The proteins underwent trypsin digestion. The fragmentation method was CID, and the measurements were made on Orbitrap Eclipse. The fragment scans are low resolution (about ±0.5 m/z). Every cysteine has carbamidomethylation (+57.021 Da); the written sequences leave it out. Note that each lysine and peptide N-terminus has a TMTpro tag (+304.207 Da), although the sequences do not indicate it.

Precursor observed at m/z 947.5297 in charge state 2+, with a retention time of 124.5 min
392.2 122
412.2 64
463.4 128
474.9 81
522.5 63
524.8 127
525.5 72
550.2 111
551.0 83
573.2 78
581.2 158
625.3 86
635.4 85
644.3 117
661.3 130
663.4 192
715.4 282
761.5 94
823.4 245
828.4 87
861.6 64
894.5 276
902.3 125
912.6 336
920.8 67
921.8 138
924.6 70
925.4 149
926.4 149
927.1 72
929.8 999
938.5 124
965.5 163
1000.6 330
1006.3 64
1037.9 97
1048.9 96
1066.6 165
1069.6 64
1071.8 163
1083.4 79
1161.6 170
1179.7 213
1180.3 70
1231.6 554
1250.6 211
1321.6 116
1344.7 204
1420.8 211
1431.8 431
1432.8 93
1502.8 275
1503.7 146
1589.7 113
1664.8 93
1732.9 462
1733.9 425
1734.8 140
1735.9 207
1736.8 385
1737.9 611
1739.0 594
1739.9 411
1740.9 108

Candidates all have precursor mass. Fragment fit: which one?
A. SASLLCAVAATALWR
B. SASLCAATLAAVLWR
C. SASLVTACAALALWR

B, SASLCAATLAAVLWR. Matching b and y ions: 9 for A, 23 for B and 9 for C.

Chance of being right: 0.99
Peaks accounted for:
- 392.2: b1+
- 463.4: b2+
- 522.5: a3+
- 550.2: b3+
- 573.2: y4+
- 635.4: a4+
- 644.3: y5+
- 663.4: b4+
- 715.4: y6+
- 823.4: b5+
- 828.4: y7+
- 894.5: b6+
- 912.6: y8-NH3+
- 929.8: y8+
- 938.5: p-H2O++
- 965.5: b7+
- 1000.6: y9+
- 1066.6: b8+
- 1071.8: y10+
- 1161.6: b9-H2O+
- 1179.7: b9+
- 1231.6: y11+
- 1250.6: b10+
- 1344.7: y12+
- 1420.8: b12+
- 1431.8: y13+
- 1432.8: y13+ isotope
- 1502.8: y14+
- 1503.7: y14+ isotope